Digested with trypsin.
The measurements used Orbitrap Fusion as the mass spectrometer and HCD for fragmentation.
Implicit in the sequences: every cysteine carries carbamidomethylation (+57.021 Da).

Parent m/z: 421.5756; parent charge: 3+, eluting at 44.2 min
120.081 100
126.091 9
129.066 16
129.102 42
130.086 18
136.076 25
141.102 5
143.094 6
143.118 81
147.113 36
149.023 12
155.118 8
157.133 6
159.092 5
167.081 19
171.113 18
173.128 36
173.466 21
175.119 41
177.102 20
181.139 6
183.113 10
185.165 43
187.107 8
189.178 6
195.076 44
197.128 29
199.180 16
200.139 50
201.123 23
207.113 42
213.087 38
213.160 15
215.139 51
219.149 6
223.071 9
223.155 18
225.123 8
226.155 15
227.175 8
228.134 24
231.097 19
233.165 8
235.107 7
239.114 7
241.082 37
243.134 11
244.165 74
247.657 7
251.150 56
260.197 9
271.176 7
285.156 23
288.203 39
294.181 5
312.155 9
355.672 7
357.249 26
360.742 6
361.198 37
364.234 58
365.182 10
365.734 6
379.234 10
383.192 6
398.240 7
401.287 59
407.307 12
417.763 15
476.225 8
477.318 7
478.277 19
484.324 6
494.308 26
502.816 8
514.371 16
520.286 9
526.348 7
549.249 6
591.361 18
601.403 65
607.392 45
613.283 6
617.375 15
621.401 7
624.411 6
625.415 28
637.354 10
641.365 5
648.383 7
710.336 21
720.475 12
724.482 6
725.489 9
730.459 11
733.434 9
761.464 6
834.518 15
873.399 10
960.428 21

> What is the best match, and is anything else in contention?
EEGLNIIHLPK
Estimated confidence: 0.99
Alternatives: none

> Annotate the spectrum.
147.113 is y1 | 244.165 is y2 | 357.249 is y3 | 494.308 is y4 | 247.657 is y4^2+ | 607.392 is y5 | 720.475 is y6 | 360.742 is y6^2+ | 834.518 is y7 | 417.763 is y7^2+ | 502.816 is y9^2+ | 129.102 is y1-H2O | 130.086 is y1-NH3 | 226.155 is y2-H2O | 241.082 is b2-H2O | 231.097 is a2

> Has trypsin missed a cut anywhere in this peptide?
None present.